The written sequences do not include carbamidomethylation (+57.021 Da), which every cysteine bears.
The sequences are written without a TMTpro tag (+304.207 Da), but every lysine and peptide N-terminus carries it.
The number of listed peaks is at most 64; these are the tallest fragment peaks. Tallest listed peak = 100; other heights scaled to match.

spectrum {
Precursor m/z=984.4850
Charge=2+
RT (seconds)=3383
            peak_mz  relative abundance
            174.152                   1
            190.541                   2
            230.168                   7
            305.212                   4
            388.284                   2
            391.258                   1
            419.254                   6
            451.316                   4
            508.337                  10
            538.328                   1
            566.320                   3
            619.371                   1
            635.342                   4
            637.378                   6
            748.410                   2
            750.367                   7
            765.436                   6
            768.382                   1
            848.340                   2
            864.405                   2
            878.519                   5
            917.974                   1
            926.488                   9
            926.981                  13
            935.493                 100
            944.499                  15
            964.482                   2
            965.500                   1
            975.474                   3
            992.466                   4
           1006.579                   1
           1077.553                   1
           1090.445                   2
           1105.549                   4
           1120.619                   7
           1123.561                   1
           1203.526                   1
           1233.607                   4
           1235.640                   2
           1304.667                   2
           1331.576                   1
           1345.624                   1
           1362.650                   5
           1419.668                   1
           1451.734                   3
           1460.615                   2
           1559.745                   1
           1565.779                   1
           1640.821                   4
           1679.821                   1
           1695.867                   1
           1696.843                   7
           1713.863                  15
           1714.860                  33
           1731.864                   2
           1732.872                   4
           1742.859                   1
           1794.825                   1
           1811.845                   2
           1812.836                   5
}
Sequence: NFS[+79.9663]DNQLQEGK (confident)
Modified residues: phosphorylation on S3; Theoretical neutral mass: 1966.9647 Da; Precursor mass error: -4.7 ppm; Bond coverage: 10 of 10; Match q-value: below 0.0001; Protein match: Transgelin-2 (TAGLN2, P37802); Protein's organism: Homo sapiens; Neutral mass: 1966.955 Da; Order not fixed by the main ion series: none
Annotated peaks:
305.212 → cleaved tag
391.258 → a1
419.254 → b1
451.316 → y1
508.337 → y2
538.328 → a2
566.320 → b2
619.371 → y3-H2O
635.342 → b3-H3PO4
637.378 → y3
748.410 → y4-NH3
750.367 → b4-H3PO4
765.436 → y4
848.340 → b4
864.405 → b5-H3PO4
878.519 → y5
935.493 → p-H3PO4++
975.474 → p-H2O++
992.466 → b6-H3PO4
1006.579 → y6
1090.445 → b6
1105.549 → b7-H3PO4
1120.619 → y7
1203.526 → b7
1233.607 → b8-H3PO4
1235.640 → y8
1304.667 → y9-H3PO4
1331.576 → b8
1362.650 → b9-H3PO4
1419.668 → b10-H3PO4
1451.734 → y10-H3PO4
1460.615 → b9

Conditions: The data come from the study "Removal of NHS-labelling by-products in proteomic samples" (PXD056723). Organisms in this study: Homo sapiens and Bos taurus. Recorded for this sample: strain: Expi293; material: cell line tryptic peptides; treatment: pooled quench conditions; extract: phosphopeptide enriched (Zr IMAC); pooled channels: Tris, hydroxylamine, methylamine quench. The peptides result from digestion with trypsin. Precursors were fragmented using HCD; instrument: Orbitrap Ascend.